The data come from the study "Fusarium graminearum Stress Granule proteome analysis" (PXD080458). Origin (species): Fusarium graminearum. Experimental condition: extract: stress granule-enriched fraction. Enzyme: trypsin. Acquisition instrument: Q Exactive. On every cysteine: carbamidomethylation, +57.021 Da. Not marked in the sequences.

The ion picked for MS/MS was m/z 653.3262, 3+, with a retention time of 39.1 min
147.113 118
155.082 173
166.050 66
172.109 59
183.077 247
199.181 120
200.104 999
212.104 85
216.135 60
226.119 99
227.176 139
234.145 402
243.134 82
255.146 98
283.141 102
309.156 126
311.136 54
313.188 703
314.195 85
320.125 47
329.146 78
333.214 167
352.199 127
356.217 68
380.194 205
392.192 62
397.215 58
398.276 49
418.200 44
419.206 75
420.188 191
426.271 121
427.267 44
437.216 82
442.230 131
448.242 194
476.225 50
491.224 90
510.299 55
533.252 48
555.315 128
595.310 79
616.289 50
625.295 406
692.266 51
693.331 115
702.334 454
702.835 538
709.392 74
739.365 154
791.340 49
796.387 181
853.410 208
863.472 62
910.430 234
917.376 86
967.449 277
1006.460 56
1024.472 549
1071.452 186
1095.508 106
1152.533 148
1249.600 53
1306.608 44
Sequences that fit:
#1 AQLLEPGPGAGGGGGSGFDVSK 99%
Formula: C84H132N24O30
Monoisotopic mass: 1956.9541 Da
Matched intensity: 83%
Backbone bonds with an ion: 19 of 21
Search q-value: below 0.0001
Taxon: Gibberella zeae
Order not shown by the fragments: A1-Q2, S16-G17
Assignments: y1 at 147.113, internal PG at 155.082, a2 at 172.109, b2-17 at 183.077, internal LL-28 at 199.181, b2 at 200.104, internal GPG at 212.104, y2-18 at 216.135, internal PGA at 226.119, internal LL at 227.176, y2 at 234.145, internal LE at 243.134, internal GPGA at 283.141, internal PGPG at 309.156, b3 at 313.188, internal GFD at 320.125, y3 at 333.214, internal LLE at 356.217, internal PGPGA at 380.194, a4 at 398.276, y9-18^2 at 418.200, b4 at 426.271, internal PGPGAG at 437.216, y4 at 448.242, b5 at 555.315, y5 at 595.310, y15-18^2 at 616.289, y15^2 at 625.295, y17-18^2 at 693.331, y17^2 at 702.334, y17^2 13C at 702.835, b7 at 709.392, y7 at 739.365, y8 at 796.387, y9 at 853.410, b9 at 863.472, y10 at 910.430, y11 at 967.449, y12-18 at 1006.460, y12 at 1024.472, y13 at 1095.508, y14 at 1152.533, y16 at 1306.608